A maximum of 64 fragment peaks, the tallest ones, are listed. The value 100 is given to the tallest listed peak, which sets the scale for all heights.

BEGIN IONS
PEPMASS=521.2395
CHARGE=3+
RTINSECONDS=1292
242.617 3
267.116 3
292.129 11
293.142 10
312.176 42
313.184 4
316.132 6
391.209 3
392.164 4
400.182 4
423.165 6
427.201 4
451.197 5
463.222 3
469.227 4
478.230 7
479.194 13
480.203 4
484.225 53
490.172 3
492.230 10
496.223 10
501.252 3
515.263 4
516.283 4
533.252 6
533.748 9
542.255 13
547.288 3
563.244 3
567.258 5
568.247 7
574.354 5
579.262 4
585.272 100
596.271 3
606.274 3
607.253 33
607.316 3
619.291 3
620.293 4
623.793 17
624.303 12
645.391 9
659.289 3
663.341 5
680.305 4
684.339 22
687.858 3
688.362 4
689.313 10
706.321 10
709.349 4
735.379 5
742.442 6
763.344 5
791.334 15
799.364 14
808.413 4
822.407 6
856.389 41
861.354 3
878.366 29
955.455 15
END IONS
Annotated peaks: 312.176 y2, 427.201 y3, 484.225 y4, 242.617 y4^2, 585.272 y5, 293.142 y5^2, 684.339 y6, 799.364 y7, 400.182 y7^2, 856.389 y8, 955.455 y9, 478.230 y9^2, 542.255 y10^2, 623.793 y11^2, 689.313 y12^2, 492.230 y13^3, 316.132 b3, 479.194 b4, 607.253 b5, 706.321 b6, 763.344 b7, 878.366 b8, 567.258 y5-18, 568.247 y5-17, 469.227 y9-18^2, 533.252 y10-18^2, 533.748 y10-17^2, 680.305 y12-18^2, 451.197 a4, 292.129 YQ internal, 392.164 PMY internal, 423.165 MYQ internal, 619.291 PMYQV internal
Rank 1: SPMYQVGDVTGDHR
ID confidence: almost certain
Modified residues: none
Monoisotopic mass: 1560.6991 Da
Error: -1.5 ppm
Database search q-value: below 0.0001

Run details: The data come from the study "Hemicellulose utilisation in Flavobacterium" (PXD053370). Organism: Flavobacterium sp. F52. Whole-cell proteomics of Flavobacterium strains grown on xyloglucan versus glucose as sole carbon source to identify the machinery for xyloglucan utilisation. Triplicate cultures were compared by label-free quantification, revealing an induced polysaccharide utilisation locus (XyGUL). Recorded for this sample: strain: DSM2064 (UW101); material: whole cells; medium: minimal A medium with glucose. The protease here was trypsin. For these measurements the instrument was Orbitrap Fusion.